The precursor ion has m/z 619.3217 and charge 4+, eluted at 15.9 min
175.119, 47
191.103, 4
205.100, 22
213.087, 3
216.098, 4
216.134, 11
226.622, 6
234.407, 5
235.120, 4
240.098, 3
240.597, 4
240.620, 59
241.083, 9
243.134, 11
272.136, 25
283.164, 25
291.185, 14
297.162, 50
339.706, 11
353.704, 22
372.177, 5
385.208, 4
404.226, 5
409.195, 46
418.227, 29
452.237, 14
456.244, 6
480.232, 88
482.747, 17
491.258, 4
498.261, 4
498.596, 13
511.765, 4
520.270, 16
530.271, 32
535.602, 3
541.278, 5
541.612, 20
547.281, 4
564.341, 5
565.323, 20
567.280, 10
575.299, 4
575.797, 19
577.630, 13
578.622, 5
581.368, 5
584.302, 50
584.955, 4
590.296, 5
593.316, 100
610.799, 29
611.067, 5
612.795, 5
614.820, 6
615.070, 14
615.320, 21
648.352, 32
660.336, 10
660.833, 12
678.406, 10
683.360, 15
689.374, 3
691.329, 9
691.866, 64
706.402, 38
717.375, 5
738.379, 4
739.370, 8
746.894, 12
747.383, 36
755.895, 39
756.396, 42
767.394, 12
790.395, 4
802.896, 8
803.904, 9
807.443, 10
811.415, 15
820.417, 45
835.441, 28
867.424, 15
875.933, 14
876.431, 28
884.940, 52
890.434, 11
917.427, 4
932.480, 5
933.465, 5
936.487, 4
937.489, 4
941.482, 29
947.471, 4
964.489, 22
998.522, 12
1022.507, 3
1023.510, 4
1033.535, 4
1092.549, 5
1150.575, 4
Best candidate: RDHALLEEQSKQQSNEHLRR
Confidence: secure
Lower-ranked matches: n/a
Modifications: none; Theoretical neutral mass: 2473.2534 Da; Precursor mass error: +1.7 ppm; Intensity explained: 79%; Protein: Alpha-actinin-4 (ACTN4, O43707); Protein positions: 633-652; Measured neutral mass: 2473.258 Da; Stretches of unproven order: R1-D2, S14-E16, H17-R19
Ions assigned: 593.316 -> b5+; 480.232 -> b4+; 691.866 -> y11++; 240.620 -> b4++; 884.940 -> y14++; 584.302 -> y9++; 297.162 -> b5++; 175.119 -> y1+; 409.195 -> b3+; 820.417 -> y13++; 756.396 -> y12++ 13C; 755.895 -> y12++; 706.402 -> b6+; 747.383 -> y12-NH3++; 648.352 -> y10++; 941.482 -> y15++; 418.227 -> b7++; 835.441 -> b7+; 876.431 -> y14-NH3++; 272.136 -> b2+; 205.100 -> b3++; 964.489 -> b8+; 353.704 -> b6++; 615.320 -> precursor-NH3++++ 13C; 565.323 -> a5+; 575.797 -> y9-NH3++; 482.747 -> b8++; 520.270 -> y8++; 811.415 -> y13-H2O++; 683.360 -> y11-NH3++; 452.237 -> a4+; 875.933 -> y14-H2O++; 615.070 -> precursor-NH3++++; 291.185 -> y4++; 746.894 -> y12-H2O++; 767.394 -> b19+++; 243.134 -> internal LE; 216.134 -> internal SK; 678.406 -> a6+; 807.443 -> a7+; 456.244 -> y7++; 614.820 -> precursor-H2O++++; 590.296 -> b10++; 932.480 -> y15-H2O++; 372.177 -> internal LEE; 1092.549 -> b9+; 564.341 -> y4-NH3+; 581.368 -> y4+; 937.489 -> a8+ 13C; 547.281 -> y13+++; 1033.535 -> y17++; 575.299 -> b5-H2O+; 1150.575 -> b19++; 936.487 -> a8+; 511.765 -> y8-NH3++; 1023.510 -> y8-NH3+ 13C; 216.098 -> internal QS; 1022.507 -> y8-NH3+

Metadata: The specimen is from Homo sapiens. Recorded for this sample: material: lung tissue; clinical group: lung squamous cell carcinoma tumor; method: label-free LC-MS/MS, Q Exactive, basic reversed-phase fractionation; fraction: bRPLC fraction 06. enzyme=trypsin. The spectra were recorded with HCD fragmentation.